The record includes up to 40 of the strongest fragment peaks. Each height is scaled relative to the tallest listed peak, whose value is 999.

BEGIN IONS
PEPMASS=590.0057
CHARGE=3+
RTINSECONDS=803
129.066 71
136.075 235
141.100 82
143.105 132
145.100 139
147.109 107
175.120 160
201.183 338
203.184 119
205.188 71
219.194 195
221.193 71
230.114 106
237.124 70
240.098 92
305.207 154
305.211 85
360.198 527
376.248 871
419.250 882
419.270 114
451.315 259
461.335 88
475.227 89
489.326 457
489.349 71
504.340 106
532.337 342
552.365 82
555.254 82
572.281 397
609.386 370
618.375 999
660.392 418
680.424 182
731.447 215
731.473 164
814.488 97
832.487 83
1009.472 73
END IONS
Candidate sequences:
- [+304.2054]-AIELTQQAGTK[+304.2054] - secure, 99%
Mods: an iTRAQ 8-plex tag on the N-terminus and an iTRAQ 8-plex tag on K11
Elemental formula: C63[13C]14H134N20[15N]2O24
Monoisotopic mass: 1767.0352 Da
Explained intensity: 42%
Backbone bonds with an ion: 8 of 10
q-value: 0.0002
Neutral mass: 1766.995 Da
Matched peaks:
| m/z | ion |
|---|---|
| 451.315 | y1 |
| 552.365 | y2 |
| 609.386 | y3 |
| 680.424 | y4 |
| 376.248 | b1 |
| 489.326 | b2 |
| 618.375 | b3 |
| 731.473 | b4 |
| 814.488 | b5-H2O |
| 461.335 | a2 |
| 129.066 | internal AG |
| 230.114 | internal TQ |
| 305.211 | tag ion |
Likely interfering peptide: [+304.2054]-NLQVTATYPDGQR (3+), giving y1 175.120, y3 360.198, y4 475.227, b2 532.337, y5 572.281, b3 660.392

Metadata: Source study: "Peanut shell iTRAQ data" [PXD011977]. Organism of origin: Arachis hypogaea. Digestion enzyme: trypsin. Analysis was carried out on TripleTOF 5600.